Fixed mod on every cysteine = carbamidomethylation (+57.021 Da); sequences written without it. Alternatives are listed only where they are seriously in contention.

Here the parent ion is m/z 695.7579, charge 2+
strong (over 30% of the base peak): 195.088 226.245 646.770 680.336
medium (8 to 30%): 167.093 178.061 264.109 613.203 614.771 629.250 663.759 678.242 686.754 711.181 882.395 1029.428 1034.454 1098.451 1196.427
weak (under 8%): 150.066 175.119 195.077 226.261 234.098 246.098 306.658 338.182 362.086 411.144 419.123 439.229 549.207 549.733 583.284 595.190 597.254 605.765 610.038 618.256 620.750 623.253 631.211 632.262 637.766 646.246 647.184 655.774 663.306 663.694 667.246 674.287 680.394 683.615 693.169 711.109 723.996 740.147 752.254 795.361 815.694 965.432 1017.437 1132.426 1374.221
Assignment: GHS[Phospho]M[Oxidation]SDPGSTYR (prob. 99%)
Calculated mass: 1389.5020 Da
Precursor mass error: -0.6 ppm
Share of listed intensity explained: 70%
Cleavages seen: 10 of 11
Neutral mass: 1389.501 Da
Peak labels: 167.093: a2, 175.119: y1, 195.088: b2, 264.109: b3-H3PO4, 338.182: y2, 362.086: b3, 411.144: b4-H3PO4, 439.229: y3, 549.733: y10-H3PO4^2, 583.284: y5, 613.203: b6-H3PO4, 618.256: y11-H3PO4^2, 646.770: p-H3PO4^2, 647.184: b6-CH4SO, 663.306: y6-NH3, 663.759: p-CH4SO^2, 667.246: y11^2, 680.336: y6, 686.754: p-H2O^2, 693.169: b6-H2O, 711.181: b6, 795.361: y7, 882.395: y8, 965.432: y9-CH4SO, 1029.428: y9, 1098.451: y10-H3PO4, 1132.426: y10-CH4SO, 1196.427: y10

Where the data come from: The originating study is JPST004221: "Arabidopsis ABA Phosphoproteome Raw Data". The sample was obtained from Arabidopsis thaliana. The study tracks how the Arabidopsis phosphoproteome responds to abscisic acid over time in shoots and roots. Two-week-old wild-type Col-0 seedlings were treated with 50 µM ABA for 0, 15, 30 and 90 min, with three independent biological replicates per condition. Conditions of this sample: strain: Col-0; genotype: wild type; material: shoot; treatment: abscisic acid (ABA); dose: 50 µM; time: 90 min; extract: phosphopeptide enrichment (HAMMOC). Digest: trypsin. Fragmentation: HCD; instrument: Q Exactive.